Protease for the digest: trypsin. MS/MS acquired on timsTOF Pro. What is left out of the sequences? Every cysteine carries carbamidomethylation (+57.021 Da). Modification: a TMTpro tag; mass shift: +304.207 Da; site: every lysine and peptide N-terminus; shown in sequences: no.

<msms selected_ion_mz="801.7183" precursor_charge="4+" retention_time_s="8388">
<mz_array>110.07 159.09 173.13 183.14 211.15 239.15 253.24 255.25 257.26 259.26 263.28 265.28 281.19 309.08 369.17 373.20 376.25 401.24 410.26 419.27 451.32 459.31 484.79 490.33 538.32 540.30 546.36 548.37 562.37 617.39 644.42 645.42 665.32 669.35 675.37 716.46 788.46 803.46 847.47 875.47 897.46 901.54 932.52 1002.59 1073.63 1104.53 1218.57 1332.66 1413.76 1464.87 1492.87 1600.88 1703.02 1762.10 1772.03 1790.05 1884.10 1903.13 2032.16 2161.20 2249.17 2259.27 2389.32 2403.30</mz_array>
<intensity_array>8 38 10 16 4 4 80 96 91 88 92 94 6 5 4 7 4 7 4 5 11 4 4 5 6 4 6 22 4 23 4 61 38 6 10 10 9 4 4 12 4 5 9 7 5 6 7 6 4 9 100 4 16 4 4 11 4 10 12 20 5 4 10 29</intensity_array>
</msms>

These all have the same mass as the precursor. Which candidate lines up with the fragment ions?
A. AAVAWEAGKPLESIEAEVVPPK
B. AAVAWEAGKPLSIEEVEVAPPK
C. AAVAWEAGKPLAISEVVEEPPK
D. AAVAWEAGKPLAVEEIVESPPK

B
Counting the matched b and y ions gives 11 for A, 15 for B, 10 for C and 9 for D.

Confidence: 99%
Labelled peaks: [(159.09, "immonium W"), (376.25, "b1"), (451.32, "y1"), (540.30, "int. PLSIE"), (546.36, "b3"), (548.37, "y2"), (617.39, "b4"), (645.42, "y3"), (669.35, "int. PLSIEE"), (716.46, "y4"), (932.52, "b6"), (1464.87, "a9"), (1492.87, "b9"), (1703.02, "b11"), (1772.03, "b12-H2O"), (1790.05, "b12"), (1903.13, "b13"), (2032.16, "b14"), (2161.20, "b15"), (2389.32, "b17")]